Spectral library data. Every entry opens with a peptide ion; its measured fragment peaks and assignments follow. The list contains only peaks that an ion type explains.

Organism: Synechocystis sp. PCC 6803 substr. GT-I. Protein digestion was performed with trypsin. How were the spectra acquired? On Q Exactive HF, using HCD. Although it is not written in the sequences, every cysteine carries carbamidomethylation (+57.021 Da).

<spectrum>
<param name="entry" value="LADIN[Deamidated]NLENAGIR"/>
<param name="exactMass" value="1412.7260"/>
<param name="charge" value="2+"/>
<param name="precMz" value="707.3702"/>
<mz_array>157.134 175.119 185.129 201.124 229.118 300.156 343.162 344.145 345.227 415.183 416.262 528.267 530.305 625.284 642.315 659.347 772.431 869.454 886.474 984.473 1001.502 1114.583 1212.584 1229.612 1300.653</mz_array>
<intensity_array>32 16 36 36 12 92 6 5 10 5 9 7 28 8 6 63 26 5 41 8 100 23 5 42 12</intensity_array>
<ann>"a2" "y1" "b2" "DI-28 internal" "DI internal" "b3" "IN[Deamidated]N internal" "DIN[Deamidated] internal" "y3" "ADIN[Deamidated] internal" "y4" "b5" "y5" "b6-17" "b6" "y6" "y7" "y8-17" "y8" "y9-17" "y9" "y10" "y11-17" "y11" "y12"</ann>
</spectrum>
Confidence: almost certain, 99%